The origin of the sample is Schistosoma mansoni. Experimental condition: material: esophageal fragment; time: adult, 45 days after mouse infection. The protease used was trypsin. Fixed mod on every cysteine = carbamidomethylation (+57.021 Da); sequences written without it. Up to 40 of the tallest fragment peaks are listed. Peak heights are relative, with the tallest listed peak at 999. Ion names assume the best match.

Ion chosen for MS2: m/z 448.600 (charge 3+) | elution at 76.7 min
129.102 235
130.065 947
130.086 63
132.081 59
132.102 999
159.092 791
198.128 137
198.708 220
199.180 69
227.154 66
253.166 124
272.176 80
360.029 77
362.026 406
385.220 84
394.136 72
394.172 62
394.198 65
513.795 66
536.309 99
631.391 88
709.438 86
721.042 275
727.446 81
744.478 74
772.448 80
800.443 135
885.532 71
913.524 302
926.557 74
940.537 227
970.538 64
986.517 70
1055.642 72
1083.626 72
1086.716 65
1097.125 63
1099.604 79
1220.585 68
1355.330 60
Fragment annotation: 132.10 [y_1 +L]; 385.22 [b_3 +IRD]; 800.44 [b_6 +KTW]; 986.52 [b_7 +W]; 1099.60 [b_8 +L]; 253.17 [b_2-NH3]; 772.45 [a_6]; 159.09 [imm. W]
First choice: IRDKTWWLLL, probability 99%
Elemental formula: C66H102N16O14 | Matched intensity: 35% | Bonds covered: 5 of 9 | Protein match: Mitochondrial-processing peptidase subunit beta (A0A3Q0KC72) | Taxon: Schistosoma mansoni | Residues whose order the peaks leave open: I1-D3, K4-W6